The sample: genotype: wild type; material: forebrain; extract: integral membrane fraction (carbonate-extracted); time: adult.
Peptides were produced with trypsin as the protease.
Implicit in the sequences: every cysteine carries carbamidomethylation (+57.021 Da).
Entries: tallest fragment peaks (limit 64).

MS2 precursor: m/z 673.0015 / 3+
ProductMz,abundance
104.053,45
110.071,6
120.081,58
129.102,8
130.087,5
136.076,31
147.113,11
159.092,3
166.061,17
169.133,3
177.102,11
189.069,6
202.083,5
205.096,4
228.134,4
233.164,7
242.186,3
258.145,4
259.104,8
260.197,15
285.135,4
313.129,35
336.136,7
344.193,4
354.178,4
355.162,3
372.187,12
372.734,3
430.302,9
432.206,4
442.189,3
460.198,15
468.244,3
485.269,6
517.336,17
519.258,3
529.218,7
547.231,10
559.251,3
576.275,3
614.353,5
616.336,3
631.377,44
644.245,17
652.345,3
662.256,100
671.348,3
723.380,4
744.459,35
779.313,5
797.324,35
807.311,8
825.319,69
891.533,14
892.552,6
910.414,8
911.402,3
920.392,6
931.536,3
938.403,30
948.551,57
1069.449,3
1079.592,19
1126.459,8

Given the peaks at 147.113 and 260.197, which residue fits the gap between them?
They sit 113.084 apart, and that matches leucine or isoleucine (L/I) (residue mass 113.084).

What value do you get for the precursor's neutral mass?
2015.983 Da, i.e. (m/z − 1.00728) × 3.

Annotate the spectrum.
662.256 = b5 | 825.319 = b6 | 120.081 = immonium F | 948.551 = y9 | 104.053 = immonium M | 631.377 = y6 | 313.129 = b2 | 797.324 = a6 | 744.459 = y7 | 136.076 = immonium Y | 938.403 = b7 | 1079.592 = y10 | 166.061 = b1 | 517.336 = y5 | 644.245 = b5-H2O | 260.197 = y2 | 460.198 = b3 | 891.533 = y8 | 372.187 = INSG internal | 177.102 = GF-CO internal | 147.113 = y1 | 547.231 = b4 | 430.302 = y4 | 129.102 = y1-H2O | 259.104 = NSG internal | 910.414 = a7 | 807.311 = b6-H2O | 1126.459 = b9 | 529.218 = b4-H2O | 336.136 = MGF internal | 189.069 = MG internal | 920.392 = b7-H2O | 110.071 = immonium H | 202.083 = NS internal | 130.087 = y1-NH3 | 614.353 = y6-NH3 | 432.206 = a3 | 285.135 = a2 | 258.145 = SGI internal | 205.096 = GF internal | 228.134 = IN internal | 1069.449 = b8 | 442.189 = b3-H2O | 242.186 = y2-H2O | 372.734 = y7(2+)

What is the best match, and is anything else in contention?
(+27.99)-HFFSDYLMGFINSGILK
Confidence in the match: 90%
Also possible: none close

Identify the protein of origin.
Lymphocyte antigen 6H (Ly6h, Q9WUC3), residues 82 to 98.

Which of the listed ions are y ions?
y1, y2, y4, y5, y6, y7, y8, y9 and y10.